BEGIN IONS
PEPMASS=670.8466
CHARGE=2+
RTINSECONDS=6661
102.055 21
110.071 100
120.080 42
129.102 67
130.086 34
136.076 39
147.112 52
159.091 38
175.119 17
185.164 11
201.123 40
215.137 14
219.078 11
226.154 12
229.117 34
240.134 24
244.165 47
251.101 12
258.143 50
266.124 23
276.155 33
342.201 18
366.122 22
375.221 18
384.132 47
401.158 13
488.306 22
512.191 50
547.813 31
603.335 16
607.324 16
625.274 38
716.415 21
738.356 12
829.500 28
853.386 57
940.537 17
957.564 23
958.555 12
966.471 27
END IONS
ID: DMHQILDLVEK
Reliability: very high
Mods: none
Chemical formula: C58H97N15O19S
Mass error: -1.4 ppm
Intensity explained: 75%
Bond coverage: 9 of 10
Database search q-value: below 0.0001
Stretches of unproven order: D1-M2
Peak labels:
m/z 102.055: imm E
m/z 110.071: imm H
m/z 129.102: y1-H2O
m/z 130.086: y1-NH3
m/z 147.112: y1
m/z 201.123: int(LD-CO)
m/z 219.078: a2
m/z 229.117: int(LD)
m/z 258.143: y2-H2O
m/z 266.124: int(HQ)
m/z 276.155: y2
m/z 342.201: int(ILD)
m/z 366.122: b3-H2O
m/z 375.221: y3
m/z 384.132: b3
m/z 488.306: y4
m/z 512.191: b4
m/z 547.813: y9(2+)
m/z 603.335: y5
m/z 625.274: b5
m/z 716.415: y6
m/z 738.356: b6
m/z 829.500: y7
m/z 853.386: b7
m/z 940.537: y8-NH3
m/z 957.564: y8
m/z 966.471: b8

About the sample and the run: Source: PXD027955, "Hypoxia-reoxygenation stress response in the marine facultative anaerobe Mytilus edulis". Material from Mytilus edulis was analysed. Conditions of this sample: material: digestive gland mitochondria; extract: phosphoprotein enrichment; treatment: normoxic control. The proteins underwent trypsin digestion. The mass spectrometer was Q Exactive.